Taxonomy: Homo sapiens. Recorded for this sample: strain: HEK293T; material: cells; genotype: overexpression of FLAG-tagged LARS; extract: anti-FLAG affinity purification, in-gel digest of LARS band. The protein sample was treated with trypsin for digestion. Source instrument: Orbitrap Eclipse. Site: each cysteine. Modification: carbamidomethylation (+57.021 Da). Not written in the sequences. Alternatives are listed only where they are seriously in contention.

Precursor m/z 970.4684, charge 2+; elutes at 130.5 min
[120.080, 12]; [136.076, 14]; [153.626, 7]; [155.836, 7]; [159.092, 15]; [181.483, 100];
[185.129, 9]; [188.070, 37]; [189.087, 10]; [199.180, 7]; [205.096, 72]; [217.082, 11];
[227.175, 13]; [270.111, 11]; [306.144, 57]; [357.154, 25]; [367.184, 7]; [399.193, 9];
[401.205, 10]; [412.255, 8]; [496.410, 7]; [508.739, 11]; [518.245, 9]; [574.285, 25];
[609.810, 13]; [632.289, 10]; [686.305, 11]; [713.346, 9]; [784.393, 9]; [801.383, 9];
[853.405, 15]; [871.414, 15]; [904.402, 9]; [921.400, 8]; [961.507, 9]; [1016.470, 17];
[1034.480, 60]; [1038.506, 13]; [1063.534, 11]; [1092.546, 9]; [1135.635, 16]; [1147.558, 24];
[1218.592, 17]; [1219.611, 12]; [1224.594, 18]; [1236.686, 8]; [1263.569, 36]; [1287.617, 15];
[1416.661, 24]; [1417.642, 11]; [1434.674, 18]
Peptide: ILGQEGDASYLASEISTW
Confidence in the match: very strong, 99%
Explained intensity: 49%; Cleavages seen: 10 of 17; Taxon: Homo sapiens; Neutral mass: 1938.922 Da; Order taken from the database: G3-Q4, E5-D7, A8-S9, S13-E14, I15-S16
Ion assignments:
205.096,y1
306.144,y2
227.175,b2
412.255,b4
713.346,b7
871.414,b9
1034.480,b10
1147.558,b11
1218.592,b12
1434.674,b14
853.405,b9-H2O
1016.470,b10-H2O
1287.617,b13-H2O
1416.661,b14-H2O
1417.642,b14-NH3
199.180,a2
185.129,int(LA)
189.087,int(ST)
217.082,int(SE)
401.205,int(LASE)
136.076,immonium Y
159.092,immonium W